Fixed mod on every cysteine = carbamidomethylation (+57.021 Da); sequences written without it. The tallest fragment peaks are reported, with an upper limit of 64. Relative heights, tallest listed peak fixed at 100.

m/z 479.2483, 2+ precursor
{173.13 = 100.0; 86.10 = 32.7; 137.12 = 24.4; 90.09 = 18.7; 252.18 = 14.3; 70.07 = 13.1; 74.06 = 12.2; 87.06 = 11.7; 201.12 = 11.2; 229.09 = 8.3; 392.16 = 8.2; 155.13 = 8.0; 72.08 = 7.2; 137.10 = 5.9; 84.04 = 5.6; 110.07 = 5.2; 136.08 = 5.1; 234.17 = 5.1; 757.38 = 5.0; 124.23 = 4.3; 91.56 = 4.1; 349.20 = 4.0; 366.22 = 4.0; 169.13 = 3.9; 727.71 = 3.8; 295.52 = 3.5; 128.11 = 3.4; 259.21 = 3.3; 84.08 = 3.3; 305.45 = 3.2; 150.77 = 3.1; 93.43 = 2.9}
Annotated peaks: y_1 +K[Label:13C(6)15N(2)] = 155.13, y_2 +P = 252.18, y_3 +N = 366.22, y_6 +NNY = 757.38, b_2 +SI = 201.12, y_1-H2O = 137.12, y_2-H2O = 234.17, y_3-NH3 = 349.20, a_2 = 173.13, int(NN) = 229.09, int(NNY) = 392.16, immonium P = 70.07, immonium L/I = 86.10, immonium N = 87.06, immonium Y = 136.08
Peptide candidates: {"SINNYNPK[Label:13C(6)15N(2)]": "99%"}
Explained intensity: 73% | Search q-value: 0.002 | From protein: YTH domain-containing family protein 2 (YTHDF2, Q9Y5A9) | Observed mass: 956.482 Da | Residues whose order the peaks leave open: S1-I2, N3-Y5

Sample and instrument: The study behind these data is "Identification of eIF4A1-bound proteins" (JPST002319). Biological source: Homo sapiens. Proteins were digested with trypsin. Instrument for these spectra: Q Exactive.